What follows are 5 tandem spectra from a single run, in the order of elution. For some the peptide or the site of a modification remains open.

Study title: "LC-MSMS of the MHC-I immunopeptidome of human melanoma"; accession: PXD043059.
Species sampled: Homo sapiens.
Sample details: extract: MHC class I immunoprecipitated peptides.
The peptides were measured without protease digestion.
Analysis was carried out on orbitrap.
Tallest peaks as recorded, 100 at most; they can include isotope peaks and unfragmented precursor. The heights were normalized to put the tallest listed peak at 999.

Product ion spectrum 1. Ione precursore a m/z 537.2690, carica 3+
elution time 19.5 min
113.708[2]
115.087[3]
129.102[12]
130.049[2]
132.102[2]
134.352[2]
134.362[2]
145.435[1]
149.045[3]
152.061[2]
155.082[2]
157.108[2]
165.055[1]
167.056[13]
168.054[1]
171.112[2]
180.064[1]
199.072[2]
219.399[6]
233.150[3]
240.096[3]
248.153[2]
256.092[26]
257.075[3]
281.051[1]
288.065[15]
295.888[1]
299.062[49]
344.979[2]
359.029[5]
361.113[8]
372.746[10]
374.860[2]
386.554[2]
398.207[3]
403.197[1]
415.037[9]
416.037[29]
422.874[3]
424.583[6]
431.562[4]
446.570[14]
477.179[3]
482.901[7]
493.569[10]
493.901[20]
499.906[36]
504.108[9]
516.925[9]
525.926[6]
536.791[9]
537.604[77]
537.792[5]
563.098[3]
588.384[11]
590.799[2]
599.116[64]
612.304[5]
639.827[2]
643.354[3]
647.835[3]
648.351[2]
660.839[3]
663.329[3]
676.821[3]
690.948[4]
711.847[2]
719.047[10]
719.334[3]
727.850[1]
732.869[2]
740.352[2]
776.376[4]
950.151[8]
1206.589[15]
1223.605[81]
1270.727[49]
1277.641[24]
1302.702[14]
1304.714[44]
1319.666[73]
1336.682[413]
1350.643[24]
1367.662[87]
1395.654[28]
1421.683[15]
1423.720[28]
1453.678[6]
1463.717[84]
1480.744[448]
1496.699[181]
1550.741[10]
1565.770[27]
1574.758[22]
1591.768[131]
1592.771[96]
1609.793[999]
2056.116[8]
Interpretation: unidentified

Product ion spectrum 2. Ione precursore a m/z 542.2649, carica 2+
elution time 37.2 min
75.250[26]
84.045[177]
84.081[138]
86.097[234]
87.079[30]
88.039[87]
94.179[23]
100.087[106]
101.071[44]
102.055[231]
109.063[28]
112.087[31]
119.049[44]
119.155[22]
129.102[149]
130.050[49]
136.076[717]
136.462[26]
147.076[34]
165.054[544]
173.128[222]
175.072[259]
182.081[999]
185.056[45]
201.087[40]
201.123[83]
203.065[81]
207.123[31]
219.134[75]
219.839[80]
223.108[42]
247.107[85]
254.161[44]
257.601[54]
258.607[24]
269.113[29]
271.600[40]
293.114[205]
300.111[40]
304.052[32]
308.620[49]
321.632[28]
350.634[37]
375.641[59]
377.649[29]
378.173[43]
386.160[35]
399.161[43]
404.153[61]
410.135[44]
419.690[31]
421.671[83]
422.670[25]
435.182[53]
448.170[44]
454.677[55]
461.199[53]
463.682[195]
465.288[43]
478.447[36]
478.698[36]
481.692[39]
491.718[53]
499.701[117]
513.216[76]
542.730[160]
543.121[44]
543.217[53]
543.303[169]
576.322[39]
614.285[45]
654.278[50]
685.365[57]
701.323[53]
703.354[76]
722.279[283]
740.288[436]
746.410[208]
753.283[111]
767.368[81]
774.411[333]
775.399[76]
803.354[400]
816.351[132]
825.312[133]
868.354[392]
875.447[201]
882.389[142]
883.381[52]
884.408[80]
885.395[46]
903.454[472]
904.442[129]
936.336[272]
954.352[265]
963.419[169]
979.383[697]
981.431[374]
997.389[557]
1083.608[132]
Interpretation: unknown

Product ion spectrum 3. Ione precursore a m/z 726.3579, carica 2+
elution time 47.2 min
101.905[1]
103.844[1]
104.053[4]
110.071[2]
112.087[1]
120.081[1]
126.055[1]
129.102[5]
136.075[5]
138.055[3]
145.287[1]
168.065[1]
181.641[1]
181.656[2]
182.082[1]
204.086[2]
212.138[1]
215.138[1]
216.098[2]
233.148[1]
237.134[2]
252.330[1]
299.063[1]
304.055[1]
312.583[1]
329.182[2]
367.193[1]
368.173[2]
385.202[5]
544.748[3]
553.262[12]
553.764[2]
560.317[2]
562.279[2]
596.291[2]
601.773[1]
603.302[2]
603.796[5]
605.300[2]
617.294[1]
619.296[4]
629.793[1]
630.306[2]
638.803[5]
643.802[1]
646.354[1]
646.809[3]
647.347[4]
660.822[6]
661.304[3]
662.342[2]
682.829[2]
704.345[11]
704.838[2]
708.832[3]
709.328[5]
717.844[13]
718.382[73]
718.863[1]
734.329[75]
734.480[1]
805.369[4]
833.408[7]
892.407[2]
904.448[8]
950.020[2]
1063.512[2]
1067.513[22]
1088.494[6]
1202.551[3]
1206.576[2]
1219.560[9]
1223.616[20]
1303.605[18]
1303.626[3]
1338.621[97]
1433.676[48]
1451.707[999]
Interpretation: MPRYADASGRNTL
Reliability: 90%
Not ruled out: nothing close
Mods: none; Precursor error: +1.8 ppm; Organism: Homo sapiens
Assignments:
104.053,imm. M
112.087,imm. R-NH3
136.075,imm. Y
215.138,y2-H2O
233.148,y2
329.182,y3-H2O
367.193,b3-H2O
368.173,b3-NH3
385.202,b3
544.748,b10-NH3^2+
553.262,b10^2+
553.764,b10^2+ isotope
560.317,y5
601.773,b11-NH3^2+
603.302,y11-H2O^2+
603.796,y11-NH3^2+
619.296,b5
647.347,y6
717.844,parent-NH3^2+
718.382,y7
734.329,b6
805.369,b7
833.408,y8
892.407,b8
904.448,y9
1067.513,y10
1088.494,b10-NH3
1202.551,b11-NH3
1206.576,y11-NH3
1219.560,b11
1223.616,y11
1303.605,b12-NH3
1303.626,y12-NH3
1451.707,parent

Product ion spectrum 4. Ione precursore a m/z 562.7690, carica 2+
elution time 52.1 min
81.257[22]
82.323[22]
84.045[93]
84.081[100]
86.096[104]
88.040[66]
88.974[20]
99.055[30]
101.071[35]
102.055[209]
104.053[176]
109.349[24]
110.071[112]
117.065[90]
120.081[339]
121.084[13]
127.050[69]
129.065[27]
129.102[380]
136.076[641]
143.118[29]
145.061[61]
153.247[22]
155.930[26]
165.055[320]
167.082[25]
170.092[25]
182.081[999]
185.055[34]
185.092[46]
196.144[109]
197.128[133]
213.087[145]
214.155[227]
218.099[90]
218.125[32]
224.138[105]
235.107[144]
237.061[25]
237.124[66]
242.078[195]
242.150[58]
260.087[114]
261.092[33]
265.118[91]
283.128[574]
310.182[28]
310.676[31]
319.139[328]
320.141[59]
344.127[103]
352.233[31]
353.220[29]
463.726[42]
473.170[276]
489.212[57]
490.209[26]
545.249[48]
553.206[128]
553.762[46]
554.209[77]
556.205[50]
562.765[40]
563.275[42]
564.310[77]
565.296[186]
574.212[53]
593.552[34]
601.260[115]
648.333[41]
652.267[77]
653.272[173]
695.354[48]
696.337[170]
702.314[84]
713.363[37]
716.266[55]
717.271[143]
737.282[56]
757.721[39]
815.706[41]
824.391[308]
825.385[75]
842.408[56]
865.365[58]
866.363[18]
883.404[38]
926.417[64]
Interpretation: QIKPDMETY
Reliability: 85%
Not ruled out: nothing close
Mods: none; Precursor error: +1.3 ppm; Organism: Homo sapiens
Assignments:
84.045,imm. E-H2O
84.081,imm. K-NH3
86.096,imm. L/I
88.040,imm. D
101.071,a1
102.055,imm. E
104.053,imm. M
136.076,imm. Y
182.081,y1
185.092,PD-CO internal
213.087,PD internal
214.155,a2
224.138,b2-H2O
242.150,b2
261.092,ME internal
265.118,y2-H2O
283.128,y2
344.127,PDM internal
352.233,b3-H2O
353.220,b3-NH3
473.170,PDME internal
553.762,parent-H2O^2+
562.765,parent^2+
565.296,b5-NH3
695.354,b6-H2O
696.337,b6-NH3
713.363,b6
737.282,y6-H2O
824.391,b7-H2O
842.408,b7

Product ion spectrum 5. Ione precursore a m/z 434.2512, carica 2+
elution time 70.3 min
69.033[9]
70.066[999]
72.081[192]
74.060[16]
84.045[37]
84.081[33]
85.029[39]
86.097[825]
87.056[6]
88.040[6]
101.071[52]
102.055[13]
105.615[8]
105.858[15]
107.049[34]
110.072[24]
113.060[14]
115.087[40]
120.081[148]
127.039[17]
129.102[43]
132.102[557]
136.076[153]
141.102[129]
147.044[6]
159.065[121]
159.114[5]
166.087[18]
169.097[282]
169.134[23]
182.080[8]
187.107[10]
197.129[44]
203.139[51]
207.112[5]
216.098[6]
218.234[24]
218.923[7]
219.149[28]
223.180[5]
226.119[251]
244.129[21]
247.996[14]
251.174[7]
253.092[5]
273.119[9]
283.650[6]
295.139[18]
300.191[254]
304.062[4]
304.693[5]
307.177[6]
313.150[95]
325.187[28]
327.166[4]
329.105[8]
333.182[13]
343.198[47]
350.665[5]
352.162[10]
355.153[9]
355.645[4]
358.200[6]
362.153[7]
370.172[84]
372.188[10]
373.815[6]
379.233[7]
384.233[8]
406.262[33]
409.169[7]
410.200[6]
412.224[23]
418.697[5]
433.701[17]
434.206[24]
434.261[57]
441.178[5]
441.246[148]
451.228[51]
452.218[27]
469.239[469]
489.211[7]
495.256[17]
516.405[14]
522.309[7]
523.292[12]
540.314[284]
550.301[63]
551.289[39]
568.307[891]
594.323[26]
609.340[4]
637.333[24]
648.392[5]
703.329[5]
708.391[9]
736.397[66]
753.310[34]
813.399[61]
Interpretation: VPQSGVPAL
Reliability: 95%
Not ruled out: nothing close
Mods: none; Precursor error: +1.9 ppm; Organism: Homo sapiens
Assignments:
70.066,imm. P
72.081,imm. V
84.045,imm. Q-NH3
86.097,imm. L/I
101.071,imm. Q
132.102,y1
141.102,PA-CO internal
169.097,PA internal
169.134,a2
197.129,b2
203.139,y2
216.098,QS internal
226.119,PQ internal
244.129,SGV internal
273.119,QSG internal
295.139,PQS-H2O internal
300.191,y3
307.177,b3-H2O
313.150,PQS internal
325.187,b3
370.172,PQSG internal
372.188,QSGV internal
412.224,b4
441.246,a5
451.228,b5-H2O
452.218,b5-NH3
469.239,b5
540.314,a6
550.301,b6-H2O
568.307,b6
736.397,b8